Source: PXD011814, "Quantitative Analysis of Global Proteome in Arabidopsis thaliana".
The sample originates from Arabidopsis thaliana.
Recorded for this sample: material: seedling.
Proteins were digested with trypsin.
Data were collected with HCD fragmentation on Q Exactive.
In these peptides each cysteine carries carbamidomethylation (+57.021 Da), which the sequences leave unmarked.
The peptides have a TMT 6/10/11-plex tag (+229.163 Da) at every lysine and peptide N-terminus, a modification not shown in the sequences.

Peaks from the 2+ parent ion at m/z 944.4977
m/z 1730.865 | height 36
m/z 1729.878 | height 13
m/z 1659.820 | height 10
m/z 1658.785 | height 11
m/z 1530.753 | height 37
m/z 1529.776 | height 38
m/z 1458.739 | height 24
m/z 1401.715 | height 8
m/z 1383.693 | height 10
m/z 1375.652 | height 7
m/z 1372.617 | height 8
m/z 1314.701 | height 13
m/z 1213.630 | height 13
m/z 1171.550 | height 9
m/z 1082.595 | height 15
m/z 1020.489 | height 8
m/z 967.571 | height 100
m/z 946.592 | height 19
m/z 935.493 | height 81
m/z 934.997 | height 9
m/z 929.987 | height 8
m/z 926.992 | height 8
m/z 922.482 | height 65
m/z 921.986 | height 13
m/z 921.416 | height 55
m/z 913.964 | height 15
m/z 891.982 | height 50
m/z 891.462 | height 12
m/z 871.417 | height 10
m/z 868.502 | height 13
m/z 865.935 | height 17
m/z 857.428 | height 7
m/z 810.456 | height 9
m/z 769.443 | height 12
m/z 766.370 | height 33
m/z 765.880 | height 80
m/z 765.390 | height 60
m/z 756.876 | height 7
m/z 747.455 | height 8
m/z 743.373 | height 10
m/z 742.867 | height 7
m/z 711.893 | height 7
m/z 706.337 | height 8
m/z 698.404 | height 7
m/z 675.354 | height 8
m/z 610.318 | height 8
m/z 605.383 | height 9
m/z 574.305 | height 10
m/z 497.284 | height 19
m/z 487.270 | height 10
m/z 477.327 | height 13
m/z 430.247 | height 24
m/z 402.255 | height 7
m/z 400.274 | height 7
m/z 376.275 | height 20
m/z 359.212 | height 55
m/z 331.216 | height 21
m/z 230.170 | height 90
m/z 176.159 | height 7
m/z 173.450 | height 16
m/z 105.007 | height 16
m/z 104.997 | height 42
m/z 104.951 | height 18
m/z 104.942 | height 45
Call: not identified